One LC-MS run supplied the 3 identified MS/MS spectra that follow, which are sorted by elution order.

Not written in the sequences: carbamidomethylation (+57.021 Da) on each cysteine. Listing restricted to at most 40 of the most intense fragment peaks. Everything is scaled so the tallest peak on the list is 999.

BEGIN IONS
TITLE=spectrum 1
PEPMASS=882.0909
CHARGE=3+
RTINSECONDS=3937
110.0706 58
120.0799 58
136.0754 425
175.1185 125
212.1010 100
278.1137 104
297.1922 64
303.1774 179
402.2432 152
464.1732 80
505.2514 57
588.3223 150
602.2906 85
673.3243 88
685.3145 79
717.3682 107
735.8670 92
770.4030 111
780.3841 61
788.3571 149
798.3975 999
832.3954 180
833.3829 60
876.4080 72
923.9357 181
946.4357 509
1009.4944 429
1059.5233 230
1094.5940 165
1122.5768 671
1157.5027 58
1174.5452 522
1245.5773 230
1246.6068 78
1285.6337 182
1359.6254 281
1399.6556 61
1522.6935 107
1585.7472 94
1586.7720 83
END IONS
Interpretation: [Acetyl]-EEDRIIPGGIYNADLNDEWVQR, probability 0.99
Mods: acetylation on the N-terminus
Molecular formula: C115H174N32O40
Theoretical neutral mass: 2643.2565 Da
Mass error: -2.1 ppm
Intensity explained: 88%
Cleavages seen: 15 of 21
Protein match: Cystatin-SN (CST1, P01037)
Protein positions: 25-46
Protein's organism: Homo sapiens
Residues whose order the peaks leave open: E1-I5, P7-G9
Fragment ions:
y1 175.1185
y2 303.1774
y3 402.2432
y4 588.3223
y5 717.3682
y6 832.3954
y7 946.4357
y8 1059.5233
y9 1174.5452
y10 1245.5773
y11 1359.6254
y12 1522.6935
y16(2+) 923.9357
b5 685.3145
b6 798.3975
b9 1009.4944
b9(2+) 505.2514
b10 1122.5768
b11 1285.6337
b13(2+) 735.8670
b14 1585.7472
b6-18 780.3841
a6 770.4030
precursor-17(3+) 876.4080
int(PGG) 212.1010
int(YN) 278.1137
int(YNAD) 464.1732
int(PGGIYN) 602.2906
immonium Y 136.0754

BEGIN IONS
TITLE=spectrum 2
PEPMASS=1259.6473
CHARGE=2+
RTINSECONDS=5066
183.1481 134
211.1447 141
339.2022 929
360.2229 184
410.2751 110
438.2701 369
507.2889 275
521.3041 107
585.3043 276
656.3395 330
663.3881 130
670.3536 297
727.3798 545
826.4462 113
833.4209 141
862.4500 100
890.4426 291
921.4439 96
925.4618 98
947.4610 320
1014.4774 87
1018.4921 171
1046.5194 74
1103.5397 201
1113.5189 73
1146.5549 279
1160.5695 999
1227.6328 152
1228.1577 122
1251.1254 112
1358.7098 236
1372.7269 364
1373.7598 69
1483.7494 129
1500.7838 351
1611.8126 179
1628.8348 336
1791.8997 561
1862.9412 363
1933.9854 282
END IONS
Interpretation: PLQVM[Oxidation]AAYQQIVGGVNYYFNVK, probability 0.99
Mods: oxidation on M5
Molecular formula: C117H176N28O32S
Theoretical neutral mass: 2517.2726 Da
Mass error: +2.9 ppm
Intensity explained: 93%
Cleavages seen: 17 of 21
Protein match: Cystatin-D (CST5, P28325)
Protein positions: 68-89
Protein's organism: Homo sapiens
Residues whose order the peaks leave open: P1-L2, I11-V12, N20-K22
Fragment ions:
y3 360.2229
y4 507.2889
y5 670.3536
y6 833.4209
y7 947.4610
y8 1046.5194
y9 1103.5397
y10 1160.5695
y12 1372.7269
y13 1500.7838
y14 1628.8348
y15 1791.8997
y16 1862.9412
y17 1933.9854
b2 211.1447
b3 339.2022
b4 438.2701
b5 585.3043
b6 656.3395
b7 727.3798
b8 890.4426
b9 1018.4921
b10 1146.5549
b12 1358.7098
y13-17 1483.7494
y14-17 1611.8126
b5-64 521.3041
b8-64 826.4462
a2 183.1481
a4 410.2751
a8 862.4500
precursor-64(2+) 1227.6328
precursor-17(2+) 1251.1254

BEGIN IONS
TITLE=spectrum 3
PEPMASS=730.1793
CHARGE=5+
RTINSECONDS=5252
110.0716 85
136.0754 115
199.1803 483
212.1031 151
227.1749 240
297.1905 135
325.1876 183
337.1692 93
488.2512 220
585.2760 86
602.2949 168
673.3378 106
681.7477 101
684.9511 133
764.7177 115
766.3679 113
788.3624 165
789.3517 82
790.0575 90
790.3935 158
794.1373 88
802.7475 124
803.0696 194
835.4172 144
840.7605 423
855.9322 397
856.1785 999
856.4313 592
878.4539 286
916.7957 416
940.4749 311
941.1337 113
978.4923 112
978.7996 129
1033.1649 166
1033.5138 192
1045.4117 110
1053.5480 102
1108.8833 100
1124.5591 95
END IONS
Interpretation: IIPGGIYNADLNDEWVQRALHFAISEYNKATK, probability 0.90
Mods: none
Molecular formula: C166H252N44O49
Theoretical neutral mass: 3645.8580 Da
Mass error: +0.6 ppm
Intensity explained: 42%
Cleavages seen: 8 of 31
Protein match: Cystatin-SN (CST1, P01037)
Protein positions: 29-60
Protein's organism: Homo sapiens
Residues whose order the peaks leave open: P3-Y7, N8-A9, D13-A23, S25-K32
Fragment ions:
y8 940.4749
y9 1053.5480
y20(3+) 802.7475
y21(3+) 840.7605
y22(3+) 878.4539
y23(3+) 916.7957
y25(3+) 978.4923
b2 227.1749
a2 199.1803
int(PGG) 212.1031
int(IPGG) 325.1876
int(PGGIY) 488.2512
int(PGGIYN) 602.2949
immonium H 110.0716
immonium Y 136.0754

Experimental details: The sample was obtained from Homo sapiens. Proteolysis was carried out with trypsin. Fragmentation technique: HCD.